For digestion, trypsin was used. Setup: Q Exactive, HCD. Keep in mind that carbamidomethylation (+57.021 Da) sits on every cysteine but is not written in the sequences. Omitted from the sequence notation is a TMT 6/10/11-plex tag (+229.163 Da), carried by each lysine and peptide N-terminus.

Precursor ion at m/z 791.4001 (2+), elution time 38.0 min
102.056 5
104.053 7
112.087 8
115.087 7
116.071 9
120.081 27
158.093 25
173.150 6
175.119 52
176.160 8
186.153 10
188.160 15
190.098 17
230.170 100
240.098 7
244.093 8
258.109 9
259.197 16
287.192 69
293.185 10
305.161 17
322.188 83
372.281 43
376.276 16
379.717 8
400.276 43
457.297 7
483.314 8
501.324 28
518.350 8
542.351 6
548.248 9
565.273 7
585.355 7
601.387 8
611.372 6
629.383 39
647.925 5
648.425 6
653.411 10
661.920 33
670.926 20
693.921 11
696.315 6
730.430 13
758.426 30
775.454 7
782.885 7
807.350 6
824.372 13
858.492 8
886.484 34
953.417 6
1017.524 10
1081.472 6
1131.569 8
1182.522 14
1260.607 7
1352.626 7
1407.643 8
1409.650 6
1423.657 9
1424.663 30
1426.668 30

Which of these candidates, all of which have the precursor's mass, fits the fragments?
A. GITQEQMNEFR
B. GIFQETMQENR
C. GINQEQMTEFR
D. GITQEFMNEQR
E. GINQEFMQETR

Option A.

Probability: 99%
Fragment ions:
whole tag: 230.170
y2: 322.188
b1: 287.192
y1: 175.119
a2: 372.281
b2: 400.276
b4: 629.383
b6: 886.484
b5: 758.426
b3: 501.324
imm(F): 120.081
y1-NH3: 158.093
y2-NH3: 305.161
a1: 259.197
y9: 1182.522
y6: 824.372
a5: 730.430
b7: 1017.524
int(QE): 258.109
y4-NH3: 548.248
a4: 601.387
b3-H2O: 483.314
int(NE): 244.093
imm(R-NH3): 112.087
a6: 858.492
b8: 1131.569
b9: 1260.607
int(QE-H2O): 240.098
prec-NH3++: 782.885
y4: 565.273
imm(M): 104.053
y7: 953.417
b4-H2O: 611.372
y8: 1081.472
y6-NH3: 807.350
y5: 696.315
imm(E): 102.056